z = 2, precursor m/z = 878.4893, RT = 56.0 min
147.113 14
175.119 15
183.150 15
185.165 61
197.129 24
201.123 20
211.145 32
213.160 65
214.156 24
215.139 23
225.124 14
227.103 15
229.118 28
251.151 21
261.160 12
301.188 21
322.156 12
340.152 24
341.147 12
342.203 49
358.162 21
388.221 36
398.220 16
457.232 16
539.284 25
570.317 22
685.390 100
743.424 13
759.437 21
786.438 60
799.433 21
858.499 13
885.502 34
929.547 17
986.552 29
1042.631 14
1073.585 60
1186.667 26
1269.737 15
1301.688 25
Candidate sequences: {"IVELDLSTVTPSLSGPK": "very high, 99%"}
Molecular formula: C78H134N18O27; Bonds covered: 12 of 16; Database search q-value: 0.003; Precursor neutral mass: 1754.964 Da
What each peak is: 685.39 (y_7), 213.16 (b_2), 185.17 (a_2), 786.44 (y_8), 1073.59 (y_11), 342.20 (b_3), 388.22 (y_4), 885.50 (y_9), 986.55 (y_10), 229.12 (internal-VE), 1186.67 (y_12), 1301.69 (y_13), 539.28 (internal-PSLSGP), 340.15 (internal-ELD-H2O), 570.32 (b_5), 301.19 (y_3), 358.16 (internal-ELD), 201.12 (internal-LS), 457.23 (internal-VELD), 147.11 (y_1)

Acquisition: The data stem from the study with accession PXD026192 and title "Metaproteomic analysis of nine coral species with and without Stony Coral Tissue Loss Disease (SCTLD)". Protease: trypsin. The experiment used Orbitrap Fusion Lumos as its mass spectrometer.